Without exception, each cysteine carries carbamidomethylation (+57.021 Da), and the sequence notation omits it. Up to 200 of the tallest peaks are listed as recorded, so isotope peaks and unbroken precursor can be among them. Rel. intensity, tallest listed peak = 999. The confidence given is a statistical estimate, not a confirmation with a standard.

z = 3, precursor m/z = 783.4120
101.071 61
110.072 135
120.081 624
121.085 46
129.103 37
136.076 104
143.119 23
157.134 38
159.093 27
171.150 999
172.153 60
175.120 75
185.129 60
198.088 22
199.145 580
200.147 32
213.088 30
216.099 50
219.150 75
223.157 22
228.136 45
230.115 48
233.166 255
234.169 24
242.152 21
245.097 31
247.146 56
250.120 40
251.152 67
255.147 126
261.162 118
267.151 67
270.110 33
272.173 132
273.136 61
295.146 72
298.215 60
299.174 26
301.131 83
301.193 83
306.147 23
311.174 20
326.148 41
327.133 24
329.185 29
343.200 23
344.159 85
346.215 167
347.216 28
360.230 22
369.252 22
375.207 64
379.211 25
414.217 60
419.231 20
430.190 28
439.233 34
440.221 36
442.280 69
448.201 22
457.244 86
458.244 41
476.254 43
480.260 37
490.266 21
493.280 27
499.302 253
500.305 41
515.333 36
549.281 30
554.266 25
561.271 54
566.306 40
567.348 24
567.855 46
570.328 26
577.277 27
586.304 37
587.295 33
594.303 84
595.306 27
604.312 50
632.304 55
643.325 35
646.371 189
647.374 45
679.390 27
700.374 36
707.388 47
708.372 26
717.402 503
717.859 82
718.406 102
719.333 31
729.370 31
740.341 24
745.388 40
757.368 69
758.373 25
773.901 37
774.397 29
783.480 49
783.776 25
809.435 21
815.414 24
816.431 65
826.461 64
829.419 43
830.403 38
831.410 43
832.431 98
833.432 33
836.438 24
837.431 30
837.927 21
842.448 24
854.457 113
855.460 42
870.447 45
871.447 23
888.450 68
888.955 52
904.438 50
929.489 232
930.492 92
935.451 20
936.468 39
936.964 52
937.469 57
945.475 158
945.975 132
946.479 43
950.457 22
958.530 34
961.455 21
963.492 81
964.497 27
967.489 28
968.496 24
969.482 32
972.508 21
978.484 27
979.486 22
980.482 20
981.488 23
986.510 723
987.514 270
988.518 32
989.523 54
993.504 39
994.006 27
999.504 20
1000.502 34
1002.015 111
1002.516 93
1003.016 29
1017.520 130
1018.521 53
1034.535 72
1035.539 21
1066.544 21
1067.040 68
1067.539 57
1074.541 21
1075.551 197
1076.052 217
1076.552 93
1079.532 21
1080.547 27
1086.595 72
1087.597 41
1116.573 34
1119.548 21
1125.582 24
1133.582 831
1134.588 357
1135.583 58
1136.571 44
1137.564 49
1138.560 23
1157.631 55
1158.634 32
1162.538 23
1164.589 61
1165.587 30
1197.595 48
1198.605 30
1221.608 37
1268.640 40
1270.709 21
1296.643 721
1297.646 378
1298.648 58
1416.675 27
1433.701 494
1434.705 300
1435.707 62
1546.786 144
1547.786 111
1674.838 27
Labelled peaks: 101.071 immonium Q | 110.072 immonium H | 120.081 immonium F | 121.085 immonium F 13C | 136.076 immonium Y | 171.150 a2 | 172.153 a2 13C | 175.120 y1 | 198.088 int NT-H2O | 199.145 b2 | 200.147 b2 13C | 213.088 int PD | 216.099 int NT | 219.150 int VF-CO | 223.157 int LH-CO | 228.136 int LN | 230.115 int TQ | 233.166 int FL-CO | 234.169 int FL-CO 13C | 242.152 int QL | 247.146 int VF | 251.152 int LH | 255.147 y2-NH3 | 261.162 int FL | 270.110 int GPD | 272.173 y2 | 273.136 int HY-CO | 301.131 int HY | 311.174 int LNT-H2O | 326.148 int NTQ-H2O | 329.185 int LNT | 343.200 int TQL | 344.159 int NTQ | 346.215 b3 | 347.216 b3 13C | 360.230 int VFL | 375.207 int FLN | 379.211 int QLH | 414.217 int LHY | 442.280 y4 | 448.201 int HYF | 457.244 int LNTQ | 458.244 int LNTQ 13C | 476.254 int FLNT | 480.260 int TQLH | 499.302 y5 | 500.305 y5 13C | 646.371 y6 | 647.374 y6 13C | 717.402 y7 | 718.406 y7 13C | 773.901 y14²⁺ | 774.397 y14²⁺ 13C | 815.414 y8-NH3 | 829.419 y15-NH3²⁺ | 832.431 y8 | 833.432 y8 13C | 888.450 y16²⁺ | 888.955 y16²⁺ 13C | 929.489 y9 | 930.492 y9 13C | 936.468 y17-H2O²⁺ | 936.964 y17-NH3²⁺ | 937.469 y17-NH3²⁺ 13C | 945.475 y17²⁺ | 945.975 y17²⁺ 13C | 946.479 y17²⁺ 13C2 | 969.482 y10-NH3 | 986.510 y10 | 987.514 y10 13C | 988.518 y10 13C2 | 993.504 y18-NH3²⁺ | 994.006 y18-NH3²⁺ 13C | 1002.015 y18²⁺ | 1002.516 y18²⁺ 13C | 1003.016 y18²⁺ 13C2 | 1066.544 y19-H2O²⁺ | 1067.040 y19-NH3²⁺ | 1067.539 y19-NH3²⁺ 13C | 1075.551 y19²⁺ | 1076.052 y19²⁺ 13C | 1076.552 y19²⁺ 13C2 | 1116.573 y20-NH3²⁺ | 1133.582 y11 | 1134.588 y11 13C | 1135.583 y11 13C2 | 1296.643 y12 | 1297.646 y12 13C | 1298.648 y12 13C2 | 1416.675 y13-NH3 | 1433.701 y13 | 1434.705 y13 13C | 1435.707 y13 13C2 | 1546.786 y14 | 1547.786 y14 13C | 1674.838 y15
Peptide: VVFLNTQLHYFGPDAFGGLPR (confidence 99%)
Modified residues: none
Formula: C112H162N28O28
Mass error: +1.2 ppm
Share of listed intensity explained: 76%
Backbone bonds with an ion: 18 of 20
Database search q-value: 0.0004
Protein match: Carboxypeptidase N subunit 2 (CPN2, A0A6J2CIZ2)
Taxon: Zalophus californianus
Precursor neutral mass: 2347.214 Da

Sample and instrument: Species sampled: Zalophus californianus. Sample conditions: material: plasma, undepleted. Enzyme: trypsin. The experiment used Orbitrap Fusion Lumos as its mass spectrometer.